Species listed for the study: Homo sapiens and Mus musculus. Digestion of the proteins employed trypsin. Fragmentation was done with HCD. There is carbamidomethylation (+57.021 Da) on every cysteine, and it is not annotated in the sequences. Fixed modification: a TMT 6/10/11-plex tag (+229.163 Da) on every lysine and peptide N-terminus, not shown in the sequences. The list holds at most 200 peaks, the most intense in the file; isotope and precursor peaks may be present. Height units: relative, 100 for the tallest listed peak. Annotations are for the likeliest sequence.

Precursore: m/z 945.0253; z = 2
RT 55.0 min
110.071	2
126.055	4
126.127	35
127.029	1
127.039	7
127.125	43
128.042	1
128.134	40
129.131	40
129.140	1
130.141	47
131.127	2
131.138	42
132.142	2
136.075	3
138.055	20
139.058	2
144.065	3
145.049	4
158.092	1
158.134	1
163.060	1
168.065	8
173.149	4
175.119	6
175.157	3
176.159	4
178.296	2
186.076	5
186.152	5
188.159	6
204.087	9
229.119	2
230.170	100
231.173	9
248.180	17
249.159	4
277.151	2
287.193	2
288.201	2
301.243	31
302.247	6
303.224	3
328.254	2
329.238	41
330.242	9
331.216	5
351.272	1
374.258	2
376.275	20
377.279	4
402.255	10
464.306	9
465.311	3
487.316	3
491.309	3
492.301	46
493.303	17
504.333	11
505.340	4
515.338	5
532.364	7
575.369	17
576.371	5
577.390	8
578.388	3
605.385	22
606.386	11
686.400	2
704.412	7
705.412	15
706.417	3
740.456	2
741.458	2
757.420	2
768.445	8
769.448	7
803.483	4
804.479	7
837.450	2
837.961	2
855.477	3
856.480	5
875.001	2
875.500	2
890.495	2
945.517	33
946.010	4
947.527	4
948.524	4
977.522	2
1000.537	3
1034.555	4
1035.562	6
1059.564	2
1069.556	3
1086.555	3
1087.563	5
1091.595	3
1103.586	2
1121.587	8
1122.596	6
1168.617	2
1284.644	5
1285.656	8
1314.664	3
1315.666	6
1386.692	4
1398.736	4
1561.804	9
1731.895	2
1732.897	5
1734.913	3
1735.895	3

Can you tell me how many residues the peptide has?
13 residues.

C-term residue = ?
K (lysine).

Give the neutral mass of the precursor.
Mass (neutral) 1888.036 Da, computed as (m/z − 1.00728) × 2.

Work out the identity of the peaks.
376.275: y1
504.333: y2
575.369: y3
704.412: y4
803.483: y5
890.495: y6
947.527: y7
1034.555: y8
1121.587: y9
1284.644: y10
329.238: b1
492.301: b2
605.385: b3
768.445: b4
855.477: b5
1086.555: b8
1314.664: b10
487.316: y2-17
686.400: y4-18
1103.586: y9-18
301.243: a1
464.306: a2
577.390: a3
740.456: a4
229.119: VE internal
249.159: YI-28 internal
277.151: YI internal
136.075: imm(Y)
230.170: cleaved tag
126.127: reporter
127.125: reporter
128.134: reporter
129.131: reporter
129.140: reporter
130.141: reporter
131.138: reporter
132.142: reporter M+1
231.173: cleaved tag M+1
302.247: a1 M+1
330.242: b1 M+1
377.279: y1 M+1
465.311: a2 M+1
493.303: b2 M+1
505.340: y2 M+1
576.371: y3 M+1
578.388: a3 M+1
606.386: b3 M+1
741.458: a4 M+1
769.448: b4 M+1
948.524: y7 M+1
1122.596: y9 M+1
1285.656: y10 M+1

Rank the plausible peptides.
VYIYSSGSVEAQK (prob. 99%)

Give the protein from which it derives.
Enolase-phosphatase E1 (ENOPH1, Q9UHY7, Homo sapiens), residues 149 to 161; it is shared, with other genes numbering 1.

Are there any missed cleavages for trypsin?
No missed cleavages.